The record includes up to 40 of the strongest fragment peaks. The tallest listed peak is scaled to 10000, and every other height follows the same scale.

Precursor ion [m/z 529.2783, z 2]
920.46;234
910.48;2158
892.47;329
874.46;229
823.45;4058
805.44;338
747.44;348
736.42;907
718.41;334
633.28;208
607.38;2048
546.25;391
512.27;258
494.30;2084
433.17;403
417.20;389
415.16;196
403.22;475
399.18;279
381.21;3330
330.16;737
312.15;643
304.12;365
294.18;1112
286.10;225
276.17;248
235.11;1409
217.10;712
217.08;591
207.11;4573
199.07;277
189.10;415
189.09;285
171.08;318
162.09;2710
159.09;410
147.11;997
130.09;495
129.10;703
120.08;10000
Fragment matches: 147.11 y1 +K; 294.18 y2 +F; 381.21 y3 +S; 494.30 y4 +I; 607.38 y5 +I; 736.42 y6 +E; 823.45 y7 +S; 910.48 y8 +S; 235.11 b2 +FS; 129.10 y1-H2O; 130.09 y1-NH3; 276.17 y2-H2O; 718.41 y6-H2O; 805.44 y7-H2O; 403.22 y7-H2O^2; 892.47 y8-H2O; 217.10 b2-H2O; 304.12 b3-H2O; 433.17 b4-H2O; 546.25 b5-H2O; 207.11 a2; 189.09 int. SE-CO; 199.07 int. SE-H2O; 217.08 int. SE; 312.15 int. SEI-H2O; 330.16 int. SEI; 417.20 int. SSEI; 120.08 F immonium
Top candidate: FSSEIISFK 0.99
Mods: none; Chemical formula: C50H76N10O15; Mass error: -6.7 ppm; Intensity explained: 87%; Bonds covered: 8 of 8; Source protein: Fasciculation and elongation protein zeta-1 (FEZ1, Q99689); Protein positions: 49-57; Precursor neutral mass: 1056.542 Da

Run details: The sample material stems from Homo sapiens. For these spectra the fragmentation method was HCD.